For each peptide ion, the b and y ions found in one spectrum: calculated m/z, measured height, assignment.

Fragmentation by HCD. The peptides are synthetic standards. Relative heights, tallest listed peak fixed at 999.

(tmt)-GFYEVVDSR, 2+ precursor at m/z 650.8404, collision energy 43
175.1190|150 y1
262.1510|999 y2
287.1917|100 b1
377.1779|20 y3
434.2601|110 b2
476.2463|10 y4
575.3148|30 y5
597.3234|90 b3
726.3660|240 b4
825.4344|70 b5
867.4207|10 y7
924.5028|10 b6
1039.5298|40 b7

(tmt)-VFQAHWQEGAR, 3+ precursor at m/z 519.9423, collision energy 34
175.1190|230 y1
246.1561|10 y2
303.1775|210 y3
329.2386|160 b1
373.6826|20 y6(2+)
406.7345|420 b5(2+)
432.2201|260 y4
442.2121|240 y7(2+)
476.3070|220 b2
477.7307|30 y8(2+)
499.7741|150 b6(2+)
560.2787|589 y5
563.8034|120 b7(2+)
604.3656|599 b3
628.3247|50 b8(2+)
656.8354|80 b9(2+)
675.4027|949 b4
692.3540|50 b10(2+)
746.3580|999 y6
812.4617|150 b5
883.4169|130 y7
954.4540|40 y8

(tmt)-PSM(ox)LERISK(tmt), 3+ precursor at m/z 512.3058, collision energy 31
232.1575|20 y2(2+)
288.6996|50 y3(2+)
366.7501|829 y4(2+)
376.2757|340 y1
414.2550|80 b2
431.2714|90 y5(2+)
463.3078|999 y2
480.2627|460 b6(2+)
487.8134|120 y6(2+)
536.8047|50 b7(2+)
561.2904|310 b3
576.3918|729 y3
580.3207|80 b8(2+)
604.8472|70 y8(2+)
674.3745|270 b4
803.4171|230 b5